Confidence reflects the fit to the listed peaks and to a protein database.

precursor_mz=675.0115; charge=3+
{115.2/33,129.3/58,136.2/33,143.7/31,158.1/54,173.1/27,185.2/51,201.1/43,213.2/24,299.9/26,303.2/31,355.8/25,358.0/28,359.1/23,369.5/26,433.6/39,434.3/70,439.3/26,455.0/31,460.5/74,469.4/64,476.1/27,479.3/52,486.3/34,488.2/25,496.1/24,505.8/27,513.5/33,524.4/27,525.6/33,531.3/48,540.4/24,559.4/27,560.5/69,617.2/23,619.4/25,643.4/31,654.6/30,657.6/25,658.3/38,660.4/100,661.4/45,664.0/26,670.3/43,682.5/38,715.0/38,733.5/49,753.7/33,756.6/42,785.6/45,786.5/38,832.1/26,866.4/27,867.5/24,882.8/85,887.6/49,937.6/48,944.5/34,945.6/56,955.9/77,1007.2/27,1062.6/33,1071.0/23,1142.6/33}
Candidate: TGTHVGALEAAAGNLEAVEGR
ID confidence: very high, 99%
Lower-ranked matches: none
Mods: none
Chemical formula: C84H139N27O31
Mass error: -0.2 ppm
Matched intensity: 29%
Bond coverage: 9 of 20
From protein: Apolipoprotein A1/A4/E (KEC54_25680, A0AAX3WDI4)
Residues: 2372-2392
Organism: Methylorubrum extorquens
Measured neutral mass: 2022.013 Da
Residues the ladder does not order: T1-T3, H4-L8, N14-L15, A17-V18, E19-R21
Peak assignments:
{115.2/33 "unknown",129.3/58 "unknown",136.2/33 "unknown",143.7/31 "unknown",158.1/54 "unknown",173.1/27 "unknown",185.2/51 "unknown",201.1/43 "unknown",213.2/24 "unknown",299.9/26 "unknown",303.2/31 "unknown",355.8/25 "unknown",358.0/28 "unknown",359.1/23 "unknown",369.5/26 "b8++",433.6/39 "unknown",434.3/70 "unknown",439.3/26 "unknown",455.0/31 "unknown",460.5/74 "y4 or b10-H2O++",469.4/64 "b10++",476.1/27 "unknown",479.3/52 "unknown",486.3/34 "unknown",488.2/25 "unknown",496.1/24 "b11-H2O++",505.8/27 "unknown",513.5/33 "unknown",524.4/27 "unknown",525.6/33 "unknown",531.3/48 "y5",540.4/24 "b12++",559.4/27 "unknown",560.5/69 "unknown",617.2/23 "unknown",619.4/25 "unknown",643.4/31 "unknown",654.6/30 "unknown",657.6/25 "unknown",658.3/38 "unknown",660.4/100 "y6",661.4/45 "y6 M+1",664.0/26 "unknown",670.3/43 "unknown",682.5/38 "b15++",715.0/38 "unknown",733.5/49 "unknown",753.7/33 "unknown",756.6/42 "unknown",785.6/45 "unknown",786.5/38 "unknown",832.1/26 "b18++",866.4/27 "b9",867.5/24 "unknown",882.8/85 "y18++",887.6/49 "y8",937.6/48 "b10",944.5/34 "y9",945.6/56 "unknown",955.9/77 "unknown",1007.2/27 "unknown",1062.6/33 "unknown",1071.0/23 "unknown",1142.6/33 "unknown"}

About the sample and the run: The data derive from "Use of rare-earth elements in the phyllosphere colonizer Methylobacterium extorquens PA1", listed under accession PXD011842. The specimen is from Methylorubrum extorquens PA1. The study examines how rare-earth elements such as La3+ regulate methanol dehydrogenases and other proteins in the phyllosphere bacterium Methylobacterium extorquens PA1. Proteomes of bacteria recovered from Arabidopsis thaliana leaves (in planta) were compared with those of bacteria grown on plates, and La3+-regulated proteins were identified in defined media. Conditions of this sample: strain: PA1; material: bacterial cells. The enzyme used for digestion was trypsin. Acquisition: HCD on Orbitrap Fusion. Fragments were measured at unit resolution, so match them within 0.5 m/z.